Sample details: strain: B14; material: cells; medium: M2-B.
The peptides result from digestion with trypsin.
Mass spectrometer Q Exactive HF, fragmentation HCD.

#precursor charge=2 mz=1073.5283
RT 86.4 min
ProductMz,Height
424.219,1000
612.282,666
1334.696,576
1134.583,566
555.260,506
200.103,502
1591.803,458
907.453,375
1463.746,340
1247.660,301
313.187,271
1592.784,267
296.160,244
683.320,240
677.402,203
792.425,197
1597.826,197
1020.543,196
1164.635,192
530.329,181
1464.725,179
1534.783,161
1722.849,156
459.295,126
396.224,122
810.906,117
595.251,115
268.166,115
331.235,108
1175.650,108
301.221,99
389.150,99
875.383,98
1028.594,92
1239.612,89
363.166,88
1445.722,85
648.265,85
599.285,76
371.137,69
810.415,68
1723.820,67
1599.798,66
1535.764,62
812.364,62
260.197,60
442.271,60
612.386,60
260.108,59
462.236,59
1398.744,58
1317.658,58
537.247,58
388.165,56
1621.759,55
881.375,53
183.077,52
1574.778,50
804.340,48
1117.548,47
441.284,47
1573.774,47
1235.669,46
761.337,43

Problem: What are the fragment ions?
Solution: y2+ (260.197) | y3+ (331.235) | y4+ (459.295) | y5+ (530.329) | y6+ (677.402) | y7+ (792.425) | y8+ (907.453) | y9+ (1020.543) | y10+ (1134.583) | y11+ (1247.660) | y12+ (1334.696) | y13+ (1463.746) | y14+ (1534.783) | y15+ (1591.803) | y16+ (1722.849) | b3+ (296.160) | b4+ (424.219) | b5+ (555.260) | b6+ (612.282) | b7+ (683.320) | b8+ (812.364) | b12+ (1239.612) | y4-H2O+ (441.284) | y4-NH3+ (442.271) | y10-NH3+ (1117.548) | y12-NH3+ (1317.658) | y13-H2O+ (1445.722) | y15-H2O+ (1573.774) | y15-NH3+ (1574.778) | b5-H2O+ (537.247) | b6-NH3+ (595.251) | b9-H2O+ (881.375) | a3+ (268.166) | a4+ (396.224) | AQ internal (200.103) | QM internal (260.108) | LAQ internal (313.187) | AQMG internal (388.165) | MGAE internal (389.150)

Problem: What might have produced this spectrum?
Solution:
* (-17.03)-QLAQMGAESLNIDDFAQAIK (secure, 99%)